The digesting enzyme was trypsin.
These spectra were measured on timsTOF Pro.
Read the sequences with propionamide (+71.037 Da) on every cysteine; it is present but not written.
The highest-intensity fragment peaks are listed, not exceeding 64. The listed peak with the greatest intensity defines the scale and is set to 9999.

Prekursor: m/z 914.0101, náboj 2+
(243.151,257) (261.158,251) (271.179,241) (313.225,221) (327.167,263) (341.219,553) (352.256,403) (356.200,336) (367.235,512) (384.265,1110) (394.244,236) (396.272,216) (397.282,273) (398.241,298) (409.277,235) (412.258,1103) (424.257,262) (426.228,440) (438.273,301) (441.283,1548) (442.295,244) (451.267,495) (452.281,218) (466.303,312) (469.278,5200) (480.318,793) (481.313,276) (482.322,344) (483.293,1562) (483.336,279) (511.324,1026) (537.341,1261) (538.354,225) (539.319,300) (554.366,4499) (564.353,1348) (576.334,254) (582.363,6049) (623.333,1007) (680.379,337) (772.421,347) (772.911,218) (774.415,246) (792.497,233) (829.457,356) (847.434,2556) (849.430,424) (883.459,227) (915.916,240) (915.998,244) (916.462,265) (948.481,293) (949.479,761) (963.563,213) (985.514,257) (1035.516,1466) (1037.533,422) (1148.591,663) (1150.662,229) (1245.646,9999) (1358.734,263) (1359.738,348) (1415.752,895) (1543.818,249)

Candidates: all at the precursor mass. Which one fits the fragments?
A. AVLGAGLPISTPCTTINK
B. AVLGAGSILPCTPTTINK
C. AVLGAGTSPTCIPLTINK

Answer: A

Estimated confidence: 99%
Peaks accounted for:
y2 261.158
y5 576.334
y7 847.434
y8 948.481
y9 1035.516
y10 1148.591
y11 1245.646
y11 2+ 623.333
y12 1358.734
y13 1415.752
y15 1543.818
y15 2+ 772.421
b4 341.219
b5 412.258
b6 469.278
b7 582.363
b9 792.497
b5-H2O 394.244
b6-H2O 451.267
b7-H2O 564.353
a4 313.225
a6 441.283
a7 554.366
y12 iso1 1359.738